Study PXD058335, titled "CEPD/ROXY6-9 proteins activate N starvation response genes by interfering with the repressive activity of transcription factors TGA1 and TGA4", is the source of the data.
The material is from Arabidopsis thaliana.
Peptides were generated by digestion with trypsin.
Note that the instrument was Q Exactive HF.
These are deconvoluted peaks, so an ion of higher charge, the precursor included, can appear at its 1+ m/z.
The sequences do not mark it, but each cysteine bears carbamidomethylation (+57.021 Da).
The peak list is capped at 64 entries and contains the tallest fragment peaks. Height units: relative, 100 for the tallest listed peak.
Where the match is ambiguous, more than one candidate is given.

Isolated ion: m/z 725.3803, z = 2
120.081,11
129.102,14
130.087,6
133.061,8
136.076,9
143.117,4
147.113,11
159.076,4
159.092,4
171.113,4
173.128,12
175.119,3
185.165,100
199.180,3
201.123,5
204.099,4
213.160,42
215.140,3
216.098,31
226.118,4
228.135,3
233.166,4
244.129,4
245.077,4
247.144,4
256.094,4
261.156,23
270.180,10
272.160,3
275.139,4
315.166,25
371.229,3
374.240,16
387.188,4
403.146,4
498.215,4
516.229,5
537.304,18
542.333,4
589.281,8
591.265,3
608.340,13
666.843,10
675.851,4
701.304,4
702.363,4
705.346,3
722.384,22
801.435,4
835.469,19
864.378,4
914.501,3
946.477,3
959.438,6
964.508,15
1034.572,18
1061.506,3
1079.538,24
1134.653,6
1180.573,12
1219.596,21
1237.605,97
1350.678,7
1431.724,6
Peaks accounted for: {"147.113": "y1 +K", "261.156": "y2 +N", "374.240": "y3 +L", "537.304": "y4 +Y", "608.340": "y5 +A", "722.384": "y6 +N", "835.469": "y7 +L", "964.508": "y8 +E", "1079.538": "y9 +D", "1237.605": "y11 +GT", "1350.678": "y12 +L", "675.851": "y12 2+", "213.160": "b2 +VL", "270.180": "b3 +G", "371.229": "b4 +T", "129.102": "y1-H2O", "130.087": "y1-NH3", "244.129": "y2-NH3", "1219.596": "y11-H2O", "666.843": "y12-H2O 2+", "185.165": "a2", "143.117": "int LG-CO", "159.076": "int GT", "171.113": "int LG", "228.135": "int LN", "245.077": "int DE", "272.160": "int LGT", "387.188": "int LGTD", "403.146": "int GTDE", "136.076": "imm. Y"}
Candidates, best first:
1) VLGTDELNAYLNK	0.99
Calculated monoisotopic mass: 1448.7511 Da
Mass error: -3.5 ppm
Intensity explained: 69%
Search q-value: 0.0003
Measured neutral mass: 1448.746 Da